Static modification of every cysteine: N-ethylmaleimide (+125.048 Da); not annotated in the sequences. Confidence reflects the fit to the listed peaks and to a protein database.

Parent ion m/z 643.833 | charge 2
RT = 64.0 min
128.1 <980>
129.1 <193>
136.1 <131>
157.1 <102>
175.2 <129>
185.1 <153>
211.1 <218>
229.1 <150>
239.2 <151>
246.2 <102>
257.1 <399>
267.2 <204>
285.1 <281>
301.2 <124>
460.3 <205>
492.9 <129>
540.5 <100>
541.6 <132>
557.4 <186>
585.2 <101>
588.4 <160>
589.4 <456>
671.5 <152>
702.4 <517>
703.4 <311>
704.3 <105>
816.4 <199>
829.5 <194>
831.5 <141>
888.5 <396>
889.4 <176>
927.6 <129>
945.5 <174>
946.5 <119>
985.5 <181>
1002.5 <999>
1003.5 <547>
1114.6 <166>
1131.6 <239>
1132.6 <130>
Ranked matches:
1. (ac)-LENGEIETIAR (0.80)
Neutral mass: 1285.651 Da
Peak assignments:
128.1 <980> a1
129.1 <193> ?
136.1 <131> ?
157.1 <102> y1-H2O
175.2 <129> y1
185.1 <153> ?
211.1 <218> ?
229.1 <150> y2-NH3
239.2 <151> ?
246.2 <102> y2
257.1 <399> a2
267.2 <204> b2-H2O
285.1 <281> b2
301.2 <124> ?
460.3 <205> y4
492.9 <129> y9-H2O 2+
540.5 <100> ?
541.6 <132> ?
557.4 <186> y10-H2O 2+
585.2 <101> b5
588.4 <160> ?
589.4 <456> y5
671.5 <152> ?
702.4 <517> y6
703.4 <311> y6 isotope
704.3 <105> ?
816.4 <199> ?
829.5 <194> ?
831.5 <141> y7
888.5 <396> y8
889.4 <176> y8 isotope
927.6 <129> ?
945.5 <174> ?
946.5 <119> ?
985.5 <181> y9-NH3
1002.5 <999> y9
1003.5 <547> y9 isotope
1114.6 <166> y10-NH3
1131.6 <239> y10
1132.6 <130> y10 isotope

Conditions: Species listed for the study: Homo sapiens and Mus musculus. The study asks whether disrupting selenocysteine metabolism upstream of GPX4 drives oxidative cell death, measuring protein S-cysteinylation. PSTK-knockout human HT-1080 cells and Txnrd1-knockout mouse Pfa1 cells were treated with or without buthionine sulfoximine to deplete glutathione, in the presence of liproxstatin-1, and cysteinylated, NEM-capped and unmodified cysteines were quantified in the same run. Experimental condition: extract: in-gel tryptic digest. Proteolytic enzyme: trypsin. Acquired on Orbitrap Fusion Lumos with HCD. The fragment scans are low resolution (about ±0.5 m/z).